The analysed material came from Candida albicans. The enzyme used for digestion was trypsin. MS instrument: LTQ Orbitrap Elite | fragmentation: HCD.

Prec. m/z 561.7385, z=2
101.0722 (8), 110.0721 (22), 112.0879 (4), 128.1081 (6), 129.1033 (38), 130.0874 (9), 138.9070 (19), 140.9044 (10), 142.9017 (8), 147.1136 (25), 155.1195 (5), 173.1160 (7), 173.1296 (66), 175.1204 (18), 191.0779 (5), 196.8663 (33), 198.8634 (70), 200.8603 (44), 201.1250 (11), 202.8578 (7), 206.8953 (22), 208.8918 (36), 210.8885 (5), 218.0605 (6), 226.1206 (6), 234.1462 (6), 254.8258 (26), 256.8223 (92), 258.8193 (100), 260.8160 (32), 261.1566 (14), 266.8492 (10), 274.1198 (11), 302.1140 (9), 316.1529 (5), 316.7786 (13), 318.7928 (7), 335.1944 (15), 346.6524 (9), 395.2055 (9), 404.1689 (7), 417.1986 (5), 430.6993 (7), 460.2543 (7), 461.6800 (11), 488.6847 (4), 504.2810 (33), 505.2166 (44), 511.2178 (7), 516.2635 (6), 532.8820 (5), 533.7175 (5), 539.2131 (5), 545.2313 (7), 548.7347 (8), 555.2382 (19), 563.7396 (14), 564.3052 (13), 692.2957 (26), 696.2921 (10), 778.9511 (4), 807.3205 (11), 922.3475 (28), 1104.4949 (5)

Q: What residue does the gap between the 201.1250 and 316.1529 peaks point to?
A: With a residue mass of 115.0269, aspartate (D) matches the gap of 115.0279.

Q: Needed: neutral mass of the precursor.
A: It comes to 1121.462 Da, via (m/z − 1.00728) × 2.

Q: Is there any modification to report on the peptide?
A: Yes. Mods: carbamidomethylation on C6.

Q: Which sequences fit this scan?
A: TVDDHC[Carbamidomethyl]GYR
Chance of being right: 99%

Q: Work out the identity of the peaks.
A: 110.0721: imm(H) | 112.0879: imm(R-NH3) | 173.1296: a2 | 175.1204: y1 | 201.1250: b2 | 316.1529: b3 | 346.6524: y5^2 | 395.2055: y3 | 404.1689: y6^2 | 461.6800: y7^2 | 511.2178: y8^2 | 555.2382: y4 | 692.2957: y5 | 807.3205: y6 | 922.3475: y7

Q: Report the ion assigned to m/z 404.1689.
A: The peak at m/z 404.1689 belongs to y6^2, i.e. the last 6 residues (DHCGYR), charge 2+.

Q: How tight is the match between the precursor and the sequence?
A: m/z calculated: 561.7353. Resulting error: +5.7 ppm.

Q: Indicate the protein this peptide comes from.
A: Sphingosine hydroxylase (SUR2, Q5A0J3), residues 235 to 243.